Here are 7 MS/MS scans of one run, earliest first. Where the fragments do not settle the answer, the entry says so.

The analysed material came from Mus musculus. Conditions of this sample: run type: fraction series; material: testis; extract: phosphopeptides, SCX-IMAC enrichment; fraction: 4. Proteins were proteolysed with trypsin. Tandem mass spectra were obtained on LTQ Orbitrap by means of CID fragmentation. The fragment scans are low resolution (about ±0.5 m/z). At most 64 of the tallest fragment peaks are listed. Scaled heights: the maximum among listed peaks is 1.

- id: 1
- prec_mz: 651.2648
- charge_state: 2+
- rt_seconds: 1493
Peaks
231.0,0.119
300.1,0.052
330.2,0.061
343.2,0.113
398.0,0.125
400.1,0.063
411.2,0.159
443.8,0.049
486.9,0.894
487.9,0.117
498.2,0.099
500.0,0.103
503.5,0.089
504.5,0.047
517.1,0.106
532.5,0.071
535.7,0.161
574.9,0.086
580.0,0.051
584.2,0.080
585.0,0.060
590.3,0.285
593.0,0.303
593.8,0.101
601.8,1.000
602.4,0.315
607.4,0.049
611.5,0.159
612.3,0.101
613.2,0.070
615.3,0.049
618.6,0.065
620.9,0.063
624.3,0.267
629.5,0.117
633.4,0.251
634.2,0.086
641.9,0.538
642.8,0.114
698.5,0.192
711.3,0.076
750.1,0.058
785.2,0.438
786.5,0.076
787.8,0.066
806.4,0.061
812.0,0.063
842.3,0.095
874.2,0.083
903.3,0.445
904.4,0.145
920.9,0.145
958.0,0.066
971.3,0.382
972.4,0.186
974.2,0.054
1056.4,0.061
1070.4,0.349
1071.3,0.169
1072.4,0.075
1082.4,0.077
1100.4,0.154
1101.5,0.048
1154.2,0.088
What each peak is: 641.9 is prec-H2O++, 785.2 is y7+, 971.3 is y9+, 602.4 is prec-H3PO4++, 698.5 is y6+, 972.4 is y9+ 13C, 411.2 is y3+, 611.5 is y5+, 1100.4 is y10+, 517.1 is b5+, 500.0 is b5-NH3+, 498.2 is y4+, 874.2 is b9-NH3+, 1082.4 is y10-H2O+, 400.1 is y4-H3PO4+, 1101.5 is y10+ 13C
Proposed peptide: SNEGESSLSS[Phospho]PK
Match probability: 85%
Alternative assignments: another sequence or form, 15%
Modified residues: phosphorylation on S10; Protein's organism: Mus musculus

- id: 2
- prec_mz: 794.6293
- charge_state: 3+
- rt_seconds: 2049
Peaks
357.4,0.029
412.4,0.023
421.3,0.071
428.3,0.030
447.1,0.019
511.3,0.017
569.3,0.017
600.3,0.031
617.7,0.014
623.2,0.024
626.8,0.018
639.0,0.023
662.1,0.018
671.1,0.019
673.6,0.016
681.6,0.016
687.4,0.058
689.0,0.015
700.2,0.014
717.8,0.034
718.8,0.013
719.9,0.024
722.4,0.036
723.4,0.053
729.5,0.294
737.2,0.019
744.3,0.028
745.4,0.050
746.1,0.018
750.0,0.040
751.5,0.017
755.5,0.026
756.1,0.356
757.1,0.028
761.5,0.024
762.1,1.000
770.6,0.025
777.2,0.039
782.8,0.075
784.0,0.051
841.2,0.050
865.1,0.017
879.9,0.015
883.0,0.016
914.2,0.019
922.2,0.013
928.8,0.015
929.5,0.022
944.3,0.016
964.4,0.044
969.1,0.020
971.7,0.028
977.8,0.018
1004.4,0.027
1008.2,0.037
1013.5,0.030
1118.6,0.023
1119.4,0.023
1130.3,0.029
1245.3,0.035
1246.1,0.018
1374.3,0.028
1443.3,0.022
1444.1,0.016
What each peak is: 762.1 is prec-H3PO4+++, 421.3 is y9++, 964.4 is b19-H3PO4++, 1008.2 is y10+, 722.4 is b13-H3PO4++, 1245.3 is b11+, 600.3 is y6+, 428.3 is y4+, 1130.3 is b10+, 744.3 is y8+, 971.7 is y18++, 1374.3 is b12+, 1004.4 is b19-H2O++, 770.6 is b14-H3PO4++, 623.2 is b11++, 719.9 is y14++, 639.0 is b12-H3PO4++, 1118.6 is b21++, 1443.3 is b13-H3PO4+, 1246.1 is b11+ 13C, 1444.1 is b13-H3PO4+ 13C
Proposed peptide: SGS[Phospho]EDEMKDADES[Phospho]PGSGDAPLK
Match probability: 70%
Alternative assignments: S[Phospho]GSEDEMKDADES[Phospho]PGSGDAPLK, 30%
Localization is not certain.
Protein's organism: Mus musculus

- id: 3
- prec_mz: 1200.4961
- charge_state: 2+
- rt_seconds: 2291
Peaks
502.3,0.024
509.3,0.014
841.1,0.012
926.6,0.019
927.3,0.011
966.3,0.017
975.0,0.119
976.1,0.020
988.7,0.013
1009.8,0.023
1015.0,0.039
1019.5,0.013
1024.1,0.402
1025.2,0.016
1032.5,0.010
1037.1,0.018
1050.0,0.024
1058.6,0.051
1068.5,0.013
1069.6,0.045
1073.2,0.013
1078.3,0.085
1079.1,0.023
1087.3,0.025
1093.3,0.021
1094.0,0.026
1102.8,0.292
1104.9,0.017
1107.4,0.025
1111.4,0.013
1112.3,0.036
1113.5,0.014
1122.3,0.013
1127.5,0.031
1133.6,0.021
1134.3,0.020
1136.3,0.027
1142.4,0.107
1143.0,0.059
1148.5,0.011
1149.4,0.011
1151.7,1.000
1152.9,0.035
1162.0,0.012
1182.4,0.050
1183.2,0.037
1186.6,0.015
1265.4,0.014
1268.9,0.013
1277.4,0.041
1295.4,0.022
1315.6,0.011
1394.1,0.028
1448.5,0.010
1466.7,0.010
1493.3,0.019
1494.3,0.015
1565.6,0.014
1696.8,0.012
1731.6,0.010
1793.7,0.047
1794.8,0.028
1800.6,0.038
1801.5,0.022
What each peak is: 1151.7 is prec-H3PO4++, 1024.1 is y18++, 975.0 is y18-H3PO4++, 1078.3 is b20-H3PO4++, 1058.6 is y19-H3PO4++, 1793.7 is y15+, 1277.4 is y10-H2O+, 1015.0 is y18-H2O++, 1800.6 is b17-H3PO4+, 1127.5 is b20++, 1107.4 is y19++, 502.3 is y4+, 1295.4 is y10+, 1801.5 is b17-H3PO4+ 13C, 509.3 is b6-H3PO4+, 1466.7 is y13-H3PO4+
Proposed peptide: SVS[Phospho]PGVTQAVVEEHC[Carbamidomethyl]AS[Phospho]PEEK
Match probability: 98%
Alternative assignments: none
Modified residues: phosphorylation on S3, carbamidomethylation on C15 and phosphorylation on S17; Protein's organism: Mus musculus

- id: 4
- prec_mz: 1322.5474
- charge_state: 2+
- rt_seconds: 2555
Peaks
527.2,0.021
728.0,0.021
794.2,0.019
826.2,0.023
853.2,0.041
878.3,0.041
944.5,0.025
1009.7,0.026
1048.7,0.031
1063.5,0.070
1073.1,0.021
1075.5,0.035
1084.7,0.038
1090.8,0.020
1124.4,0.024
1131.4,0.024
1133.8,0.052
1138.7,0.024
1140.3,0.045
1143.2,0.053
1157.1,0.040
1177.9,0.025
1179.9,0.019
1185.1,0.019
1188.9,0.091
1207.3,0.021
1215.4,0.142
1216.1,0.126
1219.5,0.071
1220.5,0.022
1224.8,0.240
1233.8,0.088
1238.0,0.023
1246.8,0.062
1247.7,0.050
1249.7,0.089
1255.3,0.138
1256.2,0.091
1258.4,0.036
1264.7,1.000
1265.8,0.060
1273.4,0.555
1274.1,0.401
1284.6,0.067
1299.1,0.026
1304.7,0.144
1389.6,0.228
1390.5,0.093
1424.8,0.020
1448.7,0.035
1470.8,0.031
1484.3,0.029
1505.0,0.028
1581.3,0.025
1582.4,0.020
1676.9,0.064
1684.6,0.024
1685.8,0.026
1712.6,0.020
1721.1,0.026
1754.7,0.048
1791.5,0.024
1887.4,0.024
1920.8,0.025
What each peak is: 1273.4 is prec-H3PO4++, 1389.6 is y12+, 1255.3 is b10+, 1390.5 is y12+ 13C, 1188.9 is y20-H2O++ or y20-NH3++, 1256.2 is b10+ 13C, 1249.7 is b21++, 1219.5 is y10+, 1063.5 is y9+, 1140.3 is b9+, 1124.4 is y19-H2O++, 1791.5 is b15+, 826.2 is b7-H3PO4+, 1220.5 is y10+ 13C
Proposed peptide: SYQNS[Phospho]PS[Phospho]SEDGIRPLPEYSTEK
Match probability: 70%
Alternative assignments: SYQNS[Phospho]PSS[Phospho]EDGIRPLPEYSTEK, 15%; S[Phospho]YQNSPS[Phospho]SEDGIRPLPEYSTEK, 5%
Localization is not certain.
Protein's organism: Mus musculus

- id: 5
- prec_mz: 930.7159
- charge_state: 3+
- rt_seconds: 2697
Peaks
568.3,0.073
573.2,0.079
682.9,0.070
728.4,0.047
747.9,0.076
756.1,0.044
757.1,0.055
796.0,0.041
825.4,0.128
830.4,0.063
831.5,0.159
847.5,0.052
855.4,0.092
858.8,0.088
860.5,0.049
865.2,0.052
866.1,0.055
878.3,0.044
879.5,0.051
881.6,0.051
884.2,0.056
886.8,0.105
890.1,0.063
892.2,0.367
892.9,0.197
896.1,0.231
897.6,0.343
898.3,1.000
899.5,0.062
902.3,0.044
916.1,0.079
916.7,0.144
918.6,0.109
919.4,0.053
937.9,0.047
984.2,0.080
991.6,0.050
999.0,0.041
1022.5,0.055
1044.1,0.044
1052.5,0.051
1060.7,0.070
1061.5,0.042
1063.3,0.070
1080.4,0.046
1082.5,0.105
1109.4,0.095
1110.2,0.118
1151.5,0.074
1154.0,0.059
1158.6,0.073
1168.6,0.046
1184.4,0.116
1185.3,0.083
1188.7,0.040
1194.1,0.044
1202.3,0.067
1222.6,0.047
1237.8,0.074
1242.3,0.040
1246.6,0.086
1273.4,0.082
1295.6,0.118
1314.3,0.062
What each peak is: 898.3 is prec-H3PO4+++, 896.1 is y7+, 825.4 is y6+, 1295.6 is y23++, 886.8 is y16-H3PO4++, 1109.4 is y19++, 1246.6 is y23-H3PO4++, 1273.4 is b24-H3PO4++, 573.2 is b6+, 568.3 is y4+, 682.9 is y13-H3PO4++, 878.3 is y7-H2O+, 902.3 is b9-H2O+, 999.0 is b20-H3PO4++
Proposed peptide: VTDASVSMES[Phospho]LKGAGDS[Phospho]VAEQNFC[Carbamidomethyl]K
Match probability: 35%
Alternative assignments: VTDASVS[Phospho]MES[Phospho]LKGAGDSVAEQNFC[Carbamidomethyl]K, 35%; VTDASVS[Phospho]MESLKGAGDS[Phospho]VAEQNFC[Carbamidomethyl]K, 20%
Localization is not certain.

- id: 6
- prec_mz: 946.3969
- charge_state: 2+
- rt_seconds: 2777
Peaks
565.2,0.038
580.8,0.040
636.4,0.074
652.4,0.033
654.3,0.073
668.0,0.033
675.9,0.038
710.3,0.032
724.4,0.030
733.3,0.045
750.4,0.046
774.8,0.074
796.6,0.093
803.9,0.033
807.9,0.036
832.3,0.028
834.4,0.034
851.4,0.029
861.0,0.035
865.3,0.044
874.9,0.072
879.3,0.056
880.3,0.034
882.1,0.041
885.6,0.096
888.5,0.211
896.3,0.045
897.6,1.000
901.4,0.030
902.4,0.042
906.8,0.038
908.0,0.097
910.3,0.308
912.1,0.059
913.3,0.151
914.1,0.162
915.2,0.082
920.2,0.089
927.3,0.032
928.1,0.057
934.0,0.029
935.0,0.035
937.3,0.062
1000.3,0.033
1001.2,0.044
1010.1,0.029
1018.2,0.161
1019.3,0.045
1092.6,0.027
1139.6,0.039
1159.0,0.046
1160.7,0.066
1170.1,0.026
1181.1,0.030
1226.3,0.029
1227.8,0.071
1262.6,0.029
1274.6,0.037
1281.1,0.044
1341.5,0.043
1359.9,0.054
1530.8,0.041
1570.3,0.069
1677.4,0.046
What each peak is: 897.6 is prec-H3PO4++, 796.6 is y16-H3PO4++, 879.3 is y7+, 750.4 is y6+, 733.3 is y6-NH3+, 880.3 is y7+ 13C, 652.4 is y10++, 1262.6 is y11-H3PO4+
Proposed peptide: AMGSGGAGS[Phospho]EQEDTVLFR
Match probability: 70%
Alternative assignments: AMGS[Phospho]GGAGSEQEDTVLFR, 30%
Localization is not certain.
Protein's organism: Mus musculus

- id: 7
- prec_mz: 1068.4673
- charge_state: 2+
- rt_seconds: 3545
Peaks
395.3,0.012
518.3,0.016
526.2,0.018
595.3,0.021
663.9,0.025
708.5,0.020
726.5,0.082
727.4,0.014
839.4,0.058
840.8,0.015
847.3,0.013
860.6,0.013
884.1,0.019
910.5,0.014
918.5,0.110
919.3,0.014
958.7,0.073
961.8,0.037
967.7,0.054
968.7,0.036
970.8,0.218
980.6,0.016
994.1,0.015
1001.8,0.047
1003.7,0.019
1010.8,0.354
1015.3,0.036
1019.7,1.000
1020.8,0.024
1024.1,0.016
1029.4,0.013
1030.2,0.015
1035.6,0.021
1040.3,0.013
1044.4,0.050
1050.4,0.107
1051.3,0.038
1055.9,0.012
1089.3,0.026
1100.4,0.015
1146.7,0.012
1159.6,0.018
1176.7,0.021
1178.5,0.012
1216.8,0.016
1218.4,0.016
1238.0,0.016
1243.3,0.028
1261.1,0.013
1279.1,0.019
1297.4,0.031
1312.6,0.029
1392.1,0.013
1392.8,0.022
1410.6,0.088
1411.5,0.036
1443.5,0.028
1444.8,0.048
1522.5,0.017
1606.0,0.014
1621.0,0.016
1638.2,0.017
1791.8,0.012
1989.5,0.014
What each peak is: 1019.7 is prec-H3PO4++, 918.5 is y16-H3PO4++, 1410.6 is b12+, 726.5 is y6+, 839.4 is y7+, 967.7 is y16++, 1411.5 is b12+ 13C, 1297.4 is b11+, 1312.6 is b12-H3PO4+, 1443.5 is y13+, 1089.3 is y9+, 595.3 is b5-H3PO4+, 727.4 is y6+ 13C
Proposed peptide: SDS[Phospho]RS[Phospho]PGSISYLPSFFTK
Match probability: 85%
Alternative assignments: another sequence or form, 15%
Modified residues: phosphorylation on S3 and phosphorylation on S5; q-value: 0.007; Protein's organism: Mus musculus